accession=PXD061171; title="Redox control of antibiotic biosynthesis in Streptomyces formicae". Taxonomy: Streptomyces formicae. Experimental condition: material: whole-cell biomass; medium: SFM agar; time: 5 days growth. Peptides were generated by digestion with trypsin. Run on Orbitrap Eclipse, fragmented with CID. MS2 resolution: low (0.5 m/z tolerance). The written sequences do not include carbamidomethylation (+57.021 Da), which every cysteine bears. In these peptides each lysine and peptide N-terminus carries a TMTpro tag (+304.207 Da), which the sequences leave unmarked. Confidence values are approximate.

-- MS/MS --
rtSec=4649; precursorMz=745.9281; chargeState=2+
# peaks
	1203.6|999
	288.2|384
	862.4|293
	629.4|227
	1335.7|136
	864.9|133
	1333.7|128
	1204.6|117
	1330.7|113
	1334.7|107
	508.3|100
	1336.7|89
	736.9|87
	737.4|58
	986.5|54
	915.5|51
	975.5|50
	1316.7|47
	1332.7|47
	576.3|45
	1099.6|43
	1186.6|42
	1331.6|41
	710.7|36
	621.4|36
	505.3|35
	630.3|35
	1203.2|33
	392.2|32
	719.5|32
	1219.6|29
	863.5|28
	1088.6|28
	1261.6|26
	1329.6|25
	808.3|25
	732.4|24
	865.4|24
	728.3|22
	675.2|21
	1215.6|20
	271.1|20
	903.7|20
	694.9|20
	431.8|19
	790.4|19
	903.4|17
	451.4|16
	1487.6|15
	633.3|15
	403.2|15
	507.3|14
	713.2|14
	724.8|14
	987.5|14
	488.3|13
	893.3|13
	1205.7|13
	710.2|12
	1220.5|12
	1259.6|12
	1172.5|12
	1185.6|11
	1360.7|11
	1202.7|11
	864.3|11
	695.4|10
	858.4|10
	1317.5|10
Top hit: SLAGNDILDIR
Assignment confidence: very high, 99%
Modified residues: only the fixed ones
Precursor mass error: -0.6 ppm
Bonds covered: 8 of 10
Precursor neutral mass: 1489.842 Da
Order taken from the database: G4-D6
Marked peaks: 1203.6 -> b9+, 288.2 -> y2+, 862.4 -> b6+, 629.4 -> y5+, 1204.6 -> b9+ isotope, 736.9 -> precursor-H2O++, 986.5 -> y9+, 915.5 -> y8+, 975.5 -> b7+, 1316.7 -> b10+, 576.3 -> b3+, 1099.6 -> y10+, 1186.6 -> b9-NH3+, 505.3 -> b2+, 630.3 -> y5+ isotope, 392.2 -> b1+, 863.5 -> b6+ isotope, 1088.6 -> b8+, 271.1 -> y2-NH3+, 403.2 -> y3+, 987.5 -> y9+ isotope, 1185.6 -> b9-H2O+